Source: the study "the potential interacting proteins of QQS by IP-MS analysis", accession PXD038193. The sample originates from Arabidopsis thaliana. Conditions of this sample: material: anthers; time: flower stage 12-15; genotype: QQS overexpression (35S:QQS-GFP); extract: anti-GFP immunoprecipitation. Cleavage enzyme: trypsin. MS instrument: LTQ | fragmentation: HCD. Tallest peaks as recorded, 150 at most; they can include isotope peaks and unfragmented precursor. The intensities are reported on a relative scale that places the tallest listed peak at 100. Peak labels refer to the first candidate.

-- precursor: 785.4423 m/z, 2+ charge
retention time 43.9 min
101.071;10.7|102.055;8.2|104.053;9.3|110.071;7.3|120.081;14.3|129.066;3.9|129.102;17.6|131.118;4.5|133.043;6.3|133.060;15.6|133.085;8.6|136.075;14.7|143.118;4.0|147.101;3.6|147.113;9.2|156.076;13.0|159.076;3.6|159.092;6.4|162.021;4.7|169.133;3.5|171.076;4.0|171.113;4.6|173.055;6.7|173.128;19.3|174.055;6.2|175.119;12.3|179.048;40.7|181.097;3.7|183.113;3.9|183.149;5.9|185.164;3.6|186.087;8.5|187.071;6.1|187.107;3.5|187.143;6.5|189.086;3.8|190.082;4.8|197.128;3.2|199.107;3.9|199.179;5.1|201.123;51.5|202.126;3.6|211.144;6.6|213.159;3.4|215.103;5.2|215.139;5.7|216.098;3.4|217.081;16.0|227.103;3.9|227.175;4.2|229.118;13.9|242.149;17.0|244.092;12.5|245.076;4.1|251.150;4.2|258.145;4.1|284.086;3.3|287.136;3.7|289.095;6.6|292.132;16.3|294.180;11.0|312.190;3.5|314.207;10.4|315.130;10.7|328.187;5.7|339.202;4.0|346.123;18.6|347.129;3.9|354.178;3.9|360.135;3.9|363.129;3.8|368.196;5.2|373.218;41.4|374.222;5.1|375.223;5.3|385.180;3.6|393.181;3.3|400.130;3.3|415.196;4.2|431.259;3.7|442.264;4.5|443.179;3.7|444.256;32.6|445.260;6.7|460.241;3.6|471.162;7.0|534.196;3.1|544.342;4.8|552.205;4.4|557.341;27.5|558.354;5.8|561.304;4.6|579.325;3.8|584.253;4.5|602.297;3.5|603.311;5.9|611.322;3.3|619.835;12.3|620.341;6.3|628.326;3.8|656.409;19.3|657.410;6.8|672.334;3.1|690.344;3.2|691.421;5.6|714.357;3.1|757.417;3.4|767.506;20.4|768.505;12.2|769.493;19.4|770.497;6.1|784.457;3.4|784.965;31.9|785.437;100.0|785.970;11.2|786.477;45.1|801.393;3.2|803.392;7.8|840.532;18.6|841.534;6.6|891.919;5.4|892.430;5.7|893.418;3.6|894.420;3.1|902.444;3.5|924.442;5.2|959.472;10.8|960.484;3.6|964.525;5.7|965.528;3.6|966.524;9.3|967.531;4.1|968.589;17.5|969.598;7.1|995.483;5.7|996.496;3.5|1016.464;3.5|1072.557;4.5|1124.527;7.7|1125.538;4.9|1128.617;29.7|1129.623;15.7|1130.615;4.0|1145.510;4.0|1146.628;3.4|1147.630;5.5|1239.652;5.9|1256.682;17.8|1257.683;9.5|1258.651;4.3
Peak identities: 101.071 = imm(Q) | 133.043 = imm(C(cam)) | 173.128 = a(2)+ | 175.119 = y(1)+ | 183.113 = b(2)-H2O+ | 201.123 = b(2)+ | 202.126 = b(2)+ M+1 | 314.207 = b(3)+ | 360.135 = int(C(cam)QA) | 373.218 = y(3)+ | 374.222 = y(3)+ M+1 | 442.264 = b(4)+ | 444.256 = y(4)+ | 445.260 = y(4)+ M+1 | 557.341 = y(5)+ | 602.297 = b(5)+ | 619.835 = y(11)-H2O++ | 620.341 = y(11)-H2O++ M+1 | 656.409 = y(6)+ | 657.410 = y(6)+ M+1 | 769.493 = y(7)+ | 770.497 = y(7)+ M+1 | 785.437 = prec++ | 801.393 = b(7)+ | 840.532 = y(8)+ | 841.534 = y(8)+ M+1 | 968.589 = y(9)+ | 969.598 = y(9)+ M+1 | 1128.617 = y(10)+ | 1129.623 = y(10)+ M+1 | 1239.652 = y(11)-NH3+ | 1256.682 = y(11)+ | 1257.683 = y(11)+ M+1
Proposed peptide: SLIQC(cam)QALVLAPTR - 99%
Formula: C68H120N20O20S | Bonds covered: 11 of 13 | Order not fixed by the main ion series: S1-L2, P12-T13